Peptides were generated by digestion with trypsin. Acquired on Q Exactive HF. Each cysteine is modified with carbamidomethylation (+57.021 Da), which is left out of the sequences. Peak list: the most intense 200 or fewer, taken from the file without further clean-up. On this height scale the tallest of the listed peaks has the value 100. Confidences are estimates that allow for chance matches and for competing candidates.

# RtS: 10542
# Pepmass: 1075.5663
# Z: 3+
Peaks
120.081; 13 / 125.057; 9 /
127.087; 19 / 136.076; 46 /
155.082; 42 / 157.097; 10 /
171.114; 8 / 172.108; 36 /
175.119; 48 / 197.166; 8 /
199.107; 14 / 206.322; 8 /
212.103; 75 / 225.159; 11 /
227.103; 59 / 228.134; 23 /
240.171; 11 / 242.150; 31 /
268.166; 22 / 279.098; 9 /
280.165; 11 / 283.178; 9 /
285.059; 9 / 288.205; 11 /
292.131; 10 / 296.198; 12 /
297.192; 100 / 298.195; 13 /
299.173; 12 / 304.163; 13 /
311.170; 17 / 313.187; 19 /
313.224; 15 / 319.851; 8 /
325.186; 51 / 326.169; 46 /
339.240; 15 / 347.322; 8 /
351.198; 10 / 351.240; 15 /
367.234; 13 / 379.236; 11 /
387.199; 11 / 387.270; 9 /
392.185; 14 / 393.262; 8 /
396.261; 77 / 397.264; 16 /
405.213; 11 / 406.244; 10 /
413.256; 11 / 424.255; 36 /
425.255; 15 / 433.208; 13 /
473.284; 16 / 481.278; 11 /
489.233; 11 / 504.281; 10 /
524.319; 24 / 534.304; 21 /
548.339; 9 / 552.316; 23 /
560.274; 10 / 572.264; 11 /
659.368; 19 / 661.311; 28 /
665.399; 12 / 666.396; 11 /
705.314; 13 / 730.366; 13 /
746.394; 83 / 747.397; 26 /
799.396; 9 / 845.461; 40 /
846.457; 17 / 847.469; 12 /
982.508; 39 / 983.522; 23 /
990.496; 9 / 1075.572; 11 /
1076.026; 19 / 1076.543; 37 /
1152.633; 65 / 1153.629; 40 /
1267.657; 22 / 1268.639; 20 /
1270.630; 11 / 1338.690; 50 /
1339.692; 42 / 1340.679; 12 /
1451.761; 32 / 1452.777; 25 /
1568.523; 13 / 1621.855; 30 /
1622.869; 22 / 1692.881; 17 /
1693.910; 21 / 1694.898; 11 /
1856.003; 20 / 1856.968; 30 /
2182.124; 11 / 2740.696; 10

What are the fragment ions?
127.087 = a2 | 136.076 = immonium Y | 155.082 = b2 | 157.097 = int(VG) | 171.114 = int(GL) | 175.119 = y1 | 199.107 = int(TP) | 212.103 = b3 | 227.103 = int(PE) | 228.134 = int(NI) | 242.150 = int(GAI) | 268.166 = int(PGL) | 279.098 = int(YD) | 288.205 = y2 | 292.131 = int(YAG) | 297.192 = a4 | 298.195 = a4 isotope | 299.173 = int(ANI) | 325.186 = b4 | 326.169 = int(PEV) | 367.234 = int(PGLV) | 392.185 = int(IYD) | 396.261 = a5 | 397.264 = a5 isotope | 405.213 = int(GAIY) | 406.244 = b5-H2O | 424.255 = b5 | 425.255 = b5 isotope | 473.284 = y4 | 481.278 = b6 | 489.233 = int(PEVY) | 524.319 = a7 | 534.304 = b7-H2O | 552.316 = b7 | 560.274 = int(PEVYA) | 659.368 = y5 | 665.399 = b8 | 746.394 = y6 | 747.397 = y6 isotope | 845.461 = y7 | 846.457 = y7 isotope | 982.508 = y8 | 1152.633 = y10 | 1153.629 = y10 isotope | 1267.657 = y11 | 1270.630 = b13 | 1338.690 = y12 | 1339.692 = y12 isotope | 1451.761 = y13 | 1452.777 = y13 isotope | 1621.855 = y15 | 1622.869 = y15 isotope | 1856.003 = y17

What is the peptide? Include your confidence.
GPGLVGAIYDTPEVYAGIIADGLHVSWANIR
Assignment confidence: near certain

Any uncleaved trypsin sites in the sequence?
No, none.

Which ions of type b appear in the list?
b2, b3, b4, b5, b6, b7, b8 and b13.

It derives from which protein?
N-acetylglucosamine-6-phosphate deacetylase (nagA, B4ESI9, Proteus mirabilis), residues 228 to 258.